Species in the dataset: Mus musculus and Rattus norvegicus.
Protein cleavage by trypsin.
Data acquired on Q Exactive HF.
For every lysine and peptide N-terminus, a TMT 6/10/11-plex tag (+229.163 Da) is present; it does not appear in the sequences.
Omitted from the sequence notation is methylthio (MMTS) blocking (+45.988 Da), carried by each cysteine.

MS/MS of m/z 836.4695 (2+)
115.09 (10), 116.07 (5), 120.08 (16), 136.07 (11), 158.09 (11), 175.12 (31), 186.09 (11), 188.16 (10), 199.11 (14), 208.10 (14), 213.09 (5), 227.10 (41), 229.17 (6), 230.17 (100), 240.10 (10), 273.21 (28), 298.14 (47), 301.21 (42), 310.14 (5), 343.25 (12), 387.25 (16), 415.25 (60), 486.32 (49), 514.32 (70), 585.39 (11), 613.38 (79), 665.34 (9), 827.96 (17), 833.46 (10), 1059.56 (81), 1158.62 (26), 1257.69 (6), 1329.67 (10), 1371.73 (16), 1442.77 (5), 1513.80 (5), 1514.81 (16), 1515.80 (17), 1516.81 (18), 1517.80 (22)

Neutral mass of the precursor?
From (m/z − 1.00728) × 2 we get 1670.924 Da.

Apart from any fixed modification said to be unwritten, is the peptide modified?
No reportable modification.

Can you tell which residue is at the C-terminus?
Residue: arginine (R).

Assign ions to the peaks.
ion	m/z
y1	175.12
y7	833.46
y9	1059.56
y10	1158.62
y11	1257.69
y12	1371.73
b1	301.21
b2	415.25
b3	514.32
b4	613.38
y1-NH3	158.09
a1	273.21
a2	387.25
a3	486.32
a4	585.39
precursor-NH3²⁺	827.96
int(PE-CO)	199.11
int(PE)	227.10
int(PEA)	298.14
imm(F)	120.08
whole tag	230.17

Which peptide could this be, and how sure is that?
- ANVVPEALQQFAR (confidence 99%)

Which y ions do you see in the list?
y1, y7, y9, y10, y11 and y12.

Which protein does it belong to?
[F-actin]-monooxygenase MICAL1 (Mical1, D3ZBP4, Rattus norvegicus), residues 323 to 335.